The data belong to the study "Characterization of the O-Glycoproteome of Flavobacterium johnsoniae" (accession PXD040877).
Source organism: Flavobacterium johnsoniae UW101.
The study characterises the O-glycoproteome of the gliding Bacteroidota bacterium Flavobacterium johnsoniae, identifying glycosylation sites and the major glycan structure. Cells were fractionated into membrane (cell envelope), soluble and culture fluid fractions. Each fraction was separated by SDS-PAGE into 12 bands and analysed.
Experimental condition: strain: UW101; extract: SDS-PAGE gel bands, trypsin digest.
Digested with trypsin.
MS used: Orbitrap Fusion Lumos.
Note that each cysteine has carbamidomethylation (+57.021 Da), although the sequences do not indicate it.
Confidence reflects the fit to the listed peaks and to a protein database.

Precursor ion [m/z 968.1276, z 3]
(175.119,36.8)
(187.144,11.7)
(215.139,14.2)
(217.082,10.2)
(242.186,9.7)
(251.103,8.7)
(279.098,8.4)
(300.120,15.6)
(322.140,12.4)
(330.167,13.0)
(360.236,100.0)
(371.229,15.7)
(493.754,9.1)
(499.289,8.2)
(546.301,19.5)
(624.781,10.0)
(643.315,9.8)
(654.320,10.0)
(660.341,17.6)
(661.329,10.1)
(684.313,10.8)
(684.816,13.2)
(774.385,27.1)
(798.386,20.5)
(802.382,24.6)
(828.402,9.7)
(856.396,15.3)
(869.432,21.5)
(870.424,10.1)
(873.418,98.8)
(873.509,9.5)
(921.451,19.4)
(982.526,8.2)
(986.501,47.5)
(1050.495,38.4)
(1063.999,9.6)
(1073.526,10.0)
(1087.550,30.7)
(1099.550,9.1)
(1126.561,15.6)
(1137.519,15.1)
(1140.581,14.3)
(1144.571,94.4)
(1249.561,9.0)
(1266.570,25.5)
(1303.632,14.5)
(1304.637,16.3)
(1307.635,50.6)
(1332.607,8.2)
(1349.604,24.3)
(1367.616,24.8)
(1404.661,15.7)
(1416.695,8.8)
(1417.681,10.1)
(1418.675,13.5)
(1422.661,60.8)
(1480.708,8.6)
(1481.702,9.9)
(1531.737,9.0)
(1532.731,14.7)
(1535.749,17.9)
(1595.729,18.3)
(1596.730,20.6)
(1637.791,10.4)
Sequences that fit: no reliable match